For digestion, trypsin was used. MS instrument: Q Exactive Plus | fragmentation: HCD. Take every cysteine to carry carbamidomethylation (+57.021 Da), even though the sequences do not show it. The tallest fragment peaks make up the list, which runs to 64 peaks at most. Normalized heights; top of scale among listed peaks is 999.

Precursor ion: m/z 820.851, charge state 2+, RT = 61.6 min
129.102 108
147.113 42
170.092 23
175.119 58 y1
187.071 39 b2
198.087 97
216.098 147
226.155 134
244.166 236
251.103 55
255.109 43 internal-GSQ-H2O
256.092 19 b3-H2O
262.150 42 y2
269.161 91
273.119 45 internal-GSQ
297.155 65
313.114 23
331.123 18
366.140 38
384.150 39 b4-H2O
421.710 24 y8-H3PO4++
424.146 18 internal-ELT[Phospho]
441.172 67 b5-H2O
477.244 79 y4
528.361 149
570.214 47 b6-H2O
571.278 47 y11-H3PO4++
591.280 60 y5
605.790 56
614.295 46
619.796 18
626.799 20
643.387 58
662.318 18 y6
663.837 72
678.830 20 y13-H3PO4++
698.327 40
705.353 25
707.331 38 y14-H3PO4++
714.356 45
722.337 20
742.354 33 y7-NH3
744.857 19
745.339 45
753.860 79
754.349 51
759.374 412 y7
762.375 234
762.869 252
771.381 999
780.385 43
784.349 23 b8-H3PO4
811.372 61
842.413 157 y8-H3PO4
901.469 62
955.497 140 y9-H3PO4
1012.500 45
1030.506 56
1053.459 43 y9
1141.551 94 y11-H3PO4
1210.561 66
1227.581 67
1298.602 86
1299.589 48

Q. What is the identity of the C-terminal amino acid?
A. Arginine, R.

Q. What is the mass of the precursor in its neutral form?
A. It comes to 1639.687 Da, via (m/z − 1.00728) × 2.

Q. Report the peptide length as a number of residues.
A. 15 residues in total.

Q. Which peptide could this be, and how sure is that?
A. EGSQGELT[Phospho]PANSQSR
Chance of being right: 99%
Other candidates: none in contention

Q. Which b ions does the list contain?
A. b2.

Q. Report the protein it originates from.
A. COP9 signalosome complex subunit 1 (GPS1, Q13098), residues 472 to 486.

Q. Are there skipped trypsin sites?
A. No site was missed.

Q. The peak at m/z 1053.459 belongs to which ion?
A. Ion: y9. m/z: 1053.459. Corresponds to the last 9 residues (LTPANSQSR), charge 1+.